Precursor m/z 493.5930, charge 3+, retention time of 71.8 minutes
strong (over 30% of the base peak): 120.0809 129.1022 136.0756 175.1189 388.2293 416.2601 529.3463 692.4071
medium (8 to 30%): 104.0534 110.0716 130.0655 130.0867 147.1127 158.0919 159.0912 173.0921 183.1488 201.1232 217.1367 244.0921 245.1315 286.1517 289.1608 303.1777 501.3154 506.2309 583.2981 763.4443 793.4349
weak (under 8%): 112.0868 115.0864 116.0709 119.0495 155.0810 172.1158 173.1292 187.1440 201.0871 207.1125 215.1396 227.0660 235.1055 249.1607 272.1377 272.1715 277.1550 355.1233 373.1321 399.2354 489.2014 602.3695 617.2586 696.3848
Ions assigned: y1 (175.1189), y2 (303.1777), y3 (416.2601), y4 (529.3463), y5 (692.4071), y6 (763.4443), b2 (245.1315), b4 (489.2014), b5 (617.2586), y1-NH3 (158.0919), y2-NH3 (286.1517), y3-NH3 (399.2354), a2 (217.1367), internal AY-CO (207.1125), internal AY (235.1055), internal DQ (244.0921), internal YL-CO (249.1607), internal YL (277.1550), internal EDQ-H2O (355.1233), internal EDQ (373.1321), M immonium (104.0534), R-NH3 immonium (112.0868), Y immonium (136.0756)
Rank 1: MLEDQVAYLLQR [secure, 99%]
PTMs: none
Monoisotopic mass: 1477.7599 Da
Mass error: -1.8 ppm
Observed mass: 1477.757 Da
Residues whose order the peaks leave open: M1-L2, E3-D4

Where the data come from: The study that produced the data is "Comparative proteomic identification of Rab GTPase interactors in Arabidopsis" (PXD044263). Taxon: Arabidopsis thaliana. The sample: strain: Col-0; material: roots; treatment: naphthyl acetic acid; dose: 5 µM; time: 3 days after treatment (17 days growth); medium: 0.3x Murashige and Skoog, 1% sucrose, liquid; extract: anti-GFP co-immunoprecipitation of crosslinked microsomes. The protein sample was treated with trypsin for digestion. The instrument used was Q Exactive.